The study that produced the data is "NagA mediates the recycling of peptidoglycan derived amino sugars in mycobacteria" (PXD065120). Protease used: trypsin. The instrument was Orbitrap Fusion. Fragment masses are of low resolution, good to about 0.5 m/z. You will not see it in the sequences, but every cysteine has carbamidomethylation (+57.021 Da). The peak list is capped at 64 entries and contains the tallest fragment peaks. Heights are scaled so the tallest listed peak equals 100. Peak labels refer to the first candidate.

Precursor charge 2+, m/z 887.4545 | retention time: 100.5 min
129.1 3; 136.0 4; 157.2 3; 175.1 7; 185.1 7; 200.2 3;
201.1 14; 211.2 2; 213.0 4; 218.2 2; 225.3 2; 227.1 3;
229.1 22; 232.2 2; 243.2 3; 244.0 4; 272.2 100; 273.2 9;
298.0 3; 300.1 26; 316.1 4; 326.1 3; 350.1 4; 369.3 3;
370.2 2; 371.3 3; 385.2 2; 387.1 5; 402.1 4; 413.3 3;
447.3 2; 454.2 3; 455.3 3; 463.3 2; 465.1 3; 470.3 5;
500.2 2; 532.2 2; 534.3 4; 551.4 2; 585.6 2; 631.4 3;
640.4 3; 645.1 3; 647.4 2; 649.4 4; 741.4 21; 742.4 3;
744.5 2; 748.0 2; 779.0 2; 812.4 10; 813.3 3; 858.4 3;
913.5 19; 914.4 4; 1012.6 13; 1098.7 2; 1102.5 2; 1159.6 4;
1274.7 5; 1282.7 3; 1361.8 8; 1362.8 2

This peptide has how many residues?
It contains 17 residues.

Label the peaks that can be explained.
y1-H2O+ at 157.2; y1+ at 175.1; a2+ at 201.1; b2-H2O+ at 211.2; b2+ at 229.1; y2+ or a3+ at 272.2; b3+ at 300.1; a4+ at 385.2; y3+ at 387.1; b4+ at 413.3; y4-H2O+ at 470.3; b5+ at 500.2; y7+ at 741.4; y7+ isotope at 742.4; b7-H2O+ at 744.5; y8+ at 812.4; y8+ isotope at 813.3; y9+ at 913.5; y9+ isotope at 914.4; y10+ at 1012.6; y11+ at 1159.6; y12+ at 1274.7; y13+ at 1361.8; y13+ isotope at 1362.8

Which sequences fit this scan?
DIALSDFVTAPVGTDPR - 0.99

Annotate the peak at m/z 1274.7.
m/z 1274.7: y12+, the last 12 residues (DFVTAPVGTDPR), charge 1+.

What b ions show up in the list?
b2, b3, b4 and b5.